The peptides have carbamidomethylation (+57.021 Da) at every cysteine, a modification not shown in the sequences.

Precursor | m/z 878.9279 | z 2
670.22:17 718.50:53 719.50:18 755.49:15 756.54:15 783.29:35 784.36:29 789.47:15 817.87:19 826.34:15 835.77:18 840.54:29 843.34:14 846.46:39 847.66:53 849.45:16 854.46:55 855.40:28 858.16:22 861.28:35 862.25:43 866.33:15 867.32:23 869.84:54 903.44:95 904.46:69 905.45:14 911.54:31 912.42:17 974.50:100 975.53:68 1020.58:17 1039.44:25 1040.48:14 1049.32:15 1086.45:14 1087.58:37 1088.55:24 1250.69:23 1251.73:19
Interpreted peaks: 974.50 y10; 903.44 y9; 904.46 y9 isotope; 975.53 y10 isotope; 854.46 b7; 869.84 precursor-H2O^2+; 718.50 y6; 846.46 y8; 1087.58 y11; 783.29 b6; 911.54 b8; 855.40 b7 isotope; 1039.44 b10; 1088.55 y11 isotope; 1250.69 y12; 1251.73 y12 isotope; 719.50 y6 isotope; 670.22 b5; 912.42 b8 isotope; 789.47 y7; 826.34 a7; 1040.48 b10 isotope
ID: YDVEYIAGGATQNSIR (0.90)
Theoretical neutral mass: 1755.8428 Da
Share of listed intensity explained: 68%
Measured neutral mass: 1755.841 Da
Residues whose order the peaks leave open: Y1-E4, T11-R16

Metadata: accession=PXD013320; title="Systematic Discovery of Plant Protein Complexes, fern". Sample: Ceratopteris richardii. Native protein complexes of fern (Ceratopteris richardii) frond extract were separated by size exclusion chromatography to profile co-fractionating proteins. Runs are consecutive fractions of a single separation, with no treatment comparison. Recorded for this sample: run type: fraction series; material: frond extract; extract: native extract, size exclusion chromatography. Cleaved with trypsin. The mass spectrometer was Orbitrap Fusion. Low-resolution MS/MS; allow 0.5 m/z on fragment masses.